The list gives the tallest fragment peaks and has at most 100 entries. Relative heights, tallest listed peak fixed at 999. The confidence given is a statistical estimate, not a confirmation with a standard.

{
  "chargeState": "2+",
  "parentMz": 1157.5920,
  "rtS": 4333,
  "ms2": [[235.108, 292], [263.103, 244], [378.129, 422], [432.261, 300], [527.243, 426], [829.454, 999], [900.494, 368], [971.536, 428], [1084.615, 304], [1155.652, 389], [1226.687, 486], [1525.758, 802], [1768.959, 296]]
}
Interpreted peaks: y3 +WVK = 432.261 | y7 = 829.454 | y8 +A = 900.494 | y9 +A = 971.536 | y10 +L = 1084.615 | y11 +A = 1155.652 | y12 +A = 1226.687 | y17 = 1768.959 | b2 +DF = 263.103 | b3 +D = 378.129 | a2 = 235.108 | int PLNSD = 527.243
Top candidate: DFDAPLNSDIAALAAPNSVWVK
Estimated confidence: fairly high, 90%
Modifications: none
Precursor mass error: +2.3 ppm
Intensity explained: 86%
Backbone bonds with an ion: 10 of 21
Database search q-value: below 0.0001
Protein's organism: Caulobacter vibrioides
Neutral mass: 2313.169 Da
Residues the ladder does not order: D1-F2, A4-P5, L6-I10, P16-V19, W20-K22

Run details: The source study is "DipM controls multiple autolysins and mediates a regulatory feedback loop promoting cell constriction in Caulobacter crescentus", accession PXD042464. The sample was prepared from Caulobacter vibrioides. Sample conditions: strain: NA1000 derivative; material: cells; extract: anti-FLAG co-immunoprecipitation after formaldehyde crosslinking. Proteolysis was carried out with trypsin. Precursors were fragmented using HCD; instrument: Q Exactive Plus.